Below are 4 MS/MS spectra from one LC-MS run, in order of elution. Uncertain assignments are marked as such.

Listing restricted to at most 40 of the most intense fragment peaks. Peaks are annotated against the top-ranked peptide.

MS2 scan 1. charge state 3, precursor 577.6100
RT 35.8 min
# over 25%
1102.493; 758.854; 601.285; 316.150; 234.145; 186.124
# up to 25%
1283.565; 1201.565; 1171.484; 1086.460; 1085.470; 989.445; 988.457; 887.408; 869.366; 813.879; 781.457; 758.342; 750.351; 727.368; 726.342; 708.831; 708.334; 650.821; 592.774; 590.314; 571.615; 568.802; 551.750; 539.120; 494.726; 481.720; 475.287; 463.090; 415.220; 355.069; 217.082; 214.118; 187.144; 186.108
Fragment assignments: 234.145: y(2) +SK; 475.287: y(5) +AGI; 590.314: y(6) +D; 727.368: y(7) +H; 887.408: y(8) +C[Carbamidomethyl]; 988.457: y(9) +T; 494.726: y(9)++; 1102.493: y(10) +N; 551.750: y(10)++; 1201.565: y(11) +V; 601.285: y(11)++; 650.821: y(12)++ +V; 708.334: y(13)++ +D; 758.854: y(14)++ +T; 214.118: b(2) +NV; 1085.470: y(10)-NH3; 592.774: y(11)-NH3++; 750.351: y(14)-NH3++; 186.124: a(2); 217.082: internal TD; 316.150: internal VTD; 415.220: internal VTDV; 708.831: y(13)++ 13C
Top hit: NVTDVVNTC[Carbamidomethyl]HDAGISK at M+1, probability 80%; alternatively N[Deamidated]VTDVVNTC[Carbamidomethyl]HDAGISK, probability 10%
Neutral mass: 1729.808 Da (M+1 peak)

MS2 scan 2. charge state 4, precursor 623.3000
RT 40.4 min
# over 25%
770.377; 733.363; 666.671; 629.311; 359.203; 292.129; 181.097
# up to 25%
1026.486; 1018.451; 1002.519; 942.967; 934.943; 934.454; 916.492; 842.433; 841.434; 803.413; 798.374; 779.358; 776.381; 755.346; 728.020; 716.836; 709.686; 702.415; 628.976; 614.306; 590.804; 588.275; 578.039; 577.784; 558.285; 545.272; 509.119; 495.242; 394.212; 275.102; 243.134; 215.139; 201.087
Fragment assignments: 394.212: y(6)++; 495.242: y(8)++ +SD; 588.275: y(10)++ +GE; 558.285: y(14)+++; 942.967: y(16)++ +PD; 628.976: y(16)+++; 666.671: y(17)+++ +I; 709.686: y(18)+++ +E; 733.363: y(19)+++ +A; 292.129: b(2) +YQ; 934.454: y(16)-NH3++; 275.102: b(2)-NH3; 201.087: internal AE; 215.139: internal EI-CO; 243.134: internal EI; 629.311: y(16)+++ 13C
Top hit: YQAEIPDRLVEGESDNRNQQK at M+1, probability 90%
Elemental formula: C103H165N33O39
Neutral mass: 2489.171 Da (M+1 peak)

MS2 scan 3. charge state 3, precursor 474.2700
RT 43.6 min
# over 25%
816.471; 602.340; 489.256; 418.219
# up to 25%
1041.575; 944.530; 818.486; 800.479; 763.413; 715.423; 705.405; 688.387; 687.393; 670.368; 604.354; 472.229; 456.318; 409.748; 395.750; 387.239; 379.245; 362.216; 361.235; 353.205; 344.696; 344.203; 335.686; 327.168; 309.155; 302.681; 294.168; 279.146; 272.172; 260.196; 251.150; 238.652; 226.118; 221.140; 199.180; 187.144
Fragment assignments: 418.219: y(3) +GWR; 489.256: y(4) +A; 602.340: y(5) +I; 715.423: y(6) +I; 816.471: y(7) +T; 944.530: y(8) +Q; 1041.575: y(9) +P; 379.245: b(3) +KIH; 238.652: b(4)++ +P; 604.354: b(5) +Q; 302.681: b(5)++; 705.405: b(6) +T; 353.205: b(6)++; 818.486: b(7) +I; 409.748: b(7)++; 472.229: y(4)-NH3; 361.235: b(3)-H2O; 362.216: b(3)-NH3; 294.168: b(5)-NH3++; 687.393: b(6)-H2O; 344.203: b(6)-H2O++; 344.696: b(6)-NH3++; 800.479: b(7)-H2O; 226.118: internal PQ; 251.150: internal IH; 309.155: internal PQT-H2O; 327.168: internal PQT
Top hit: KIHPQTIIAGWR at M+1, probability 90%
Elemental formula: C66H106N20O15
Neutral mass: 1419.788 Da (M+1 peak)

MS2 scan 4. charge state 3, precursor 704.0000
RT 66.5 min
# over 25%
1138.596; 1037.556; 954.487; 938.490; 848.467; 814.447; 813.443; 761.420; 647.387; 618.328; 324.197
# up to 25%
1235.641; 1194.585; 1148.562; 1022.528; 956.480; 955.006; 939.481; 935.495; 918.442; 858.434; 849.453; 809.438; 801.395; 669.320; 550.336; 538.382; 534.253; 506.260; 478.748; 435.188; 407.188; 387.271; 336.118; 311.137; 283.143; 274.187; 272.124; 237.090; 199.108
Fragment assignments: 274.187: y(2) +VR; 387.271: y(3) +L; 550.336: y(4) +Y; 647.387: y(5) +P; 324.197: y(5)++; 761.420: y(6) +N; 848.467: y(7) +S; 935.495: y(8) +S; 1022.528: y(9) +S; 272.124: b(3) +VGD; 435.188: b(4) +Y; 534.253: b(5) +V; 506.260: a(5); 336.118: internal GDY
Top hit: VGDYVYFEN[Deamidated]SSSNPYLVR, probability 80%; alternatively VGDYVYFENSSSNPYLVR at M+1, probability 20%
Neutral mass: 2108.978 Da

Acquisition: Organism(s): Homo sapiens. Sample details: material: exosomes (extracellular vesicles) from AML blasts; clinical group: acute myeloid leukemia; method: LC-MS/MS, Q Exactive. Proteolysis was carried out with trypsin. Fragmentation: HCD.